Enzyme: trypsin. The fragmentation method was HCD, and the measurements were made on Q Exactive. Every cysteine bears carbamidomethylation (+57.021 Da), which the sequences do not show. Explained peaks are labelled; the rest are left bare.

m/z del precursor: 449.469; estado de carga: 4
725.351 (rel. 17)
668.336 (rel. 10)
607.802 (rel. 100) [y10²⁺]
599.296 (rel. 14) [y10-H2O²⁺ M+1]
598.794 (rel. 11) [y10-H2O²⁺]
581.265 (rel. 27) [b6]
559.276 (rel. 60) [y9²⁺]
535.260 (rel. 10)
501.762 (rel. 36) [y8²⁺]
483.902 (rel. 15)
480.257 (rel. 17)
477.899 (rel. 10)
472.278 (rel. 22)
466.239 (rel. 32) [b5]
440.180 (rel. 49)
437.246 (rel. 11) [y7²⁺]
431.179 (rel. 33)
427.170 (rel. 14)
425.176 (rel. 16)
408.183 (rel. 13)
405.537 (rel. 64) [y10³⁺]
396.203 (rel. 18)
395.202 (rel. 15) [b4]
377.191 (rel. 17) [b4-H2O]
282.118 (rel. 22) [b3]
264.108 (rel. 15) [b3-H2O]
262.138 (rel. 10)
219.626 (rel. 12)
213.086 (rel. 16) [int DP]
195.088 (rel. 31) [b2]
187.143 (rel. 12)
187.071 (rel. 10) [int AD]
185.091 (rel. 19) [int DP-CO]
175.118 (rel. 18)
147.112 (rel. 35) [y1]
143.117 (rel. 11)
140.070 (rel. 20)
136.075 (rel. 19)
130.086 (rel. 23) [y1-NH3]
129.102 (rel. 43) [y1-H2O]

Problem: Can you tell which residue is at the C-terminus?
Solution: K, that is, lysine.

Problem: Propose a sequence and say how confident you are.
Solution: GHSLADPDELRAEQEK
Assignment confidence: firm
Runners-up: none

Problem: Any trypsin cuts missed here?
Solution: Missed sites: 1, after R11.

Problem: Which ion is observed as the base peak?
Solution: Peak at m/z 607.802, assigned y10²⁺: the last 10 residues (PDELRAEQEK), charge 2+.